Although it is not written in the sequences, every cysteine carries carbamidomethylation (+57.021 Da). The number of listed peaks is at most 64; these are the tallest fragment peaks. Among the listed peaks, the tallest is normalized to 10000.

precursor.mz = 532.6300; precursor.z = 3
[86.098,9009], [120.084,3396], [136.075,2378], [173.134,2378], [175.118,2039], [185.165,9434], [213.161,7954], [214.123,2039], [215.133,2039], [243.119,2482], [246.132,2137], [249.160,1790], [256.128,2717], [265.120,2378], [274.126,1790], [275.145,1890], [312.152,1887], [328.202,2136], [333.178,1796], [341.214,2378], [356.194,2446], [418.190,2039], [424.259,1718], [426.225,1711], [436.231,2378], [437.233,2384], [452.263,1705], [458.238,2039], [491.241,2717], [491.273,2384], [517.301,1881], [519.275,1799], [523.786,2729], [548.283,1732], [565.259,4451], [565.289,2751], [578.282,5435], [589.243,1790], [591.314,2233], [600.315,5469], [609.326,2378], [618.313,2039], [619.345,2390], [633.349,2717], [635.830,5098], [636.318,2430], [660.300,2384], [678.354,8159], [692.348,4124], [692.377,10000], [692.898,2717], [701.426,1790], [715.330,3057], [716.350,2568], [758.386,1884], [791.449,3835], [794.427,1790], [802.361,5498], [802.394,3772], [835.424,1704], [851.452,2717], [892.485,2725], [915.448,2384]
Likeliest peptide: VILAGNLLSHSTQSR (0.99)
PTMs: none
Molecular formula: C68H118N22O22
Mass error: -6.8 ppm
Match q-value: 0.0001
Measured neutral mass: 1594.868 Da
Peak annotations:
86.098: imm L/I
175.118: y1
185.165: a2
213.161: b2
246.132: y4++
356.194: internal LAGN
458.238: y8++
578.282: y5
591.314: y11-H2O++
600.315: y11++
635.830: y12++
692.377: y13++
802.394: y7
915.448: y8

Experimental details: The sample under study is from Homo sapiens. Sample details: strain: 201B7 induced pluripotent stem cell line (passage 32); material: cell lysate tryptic digest. Proteolysis: trypsin. Data were collected on TripleTOF 5600.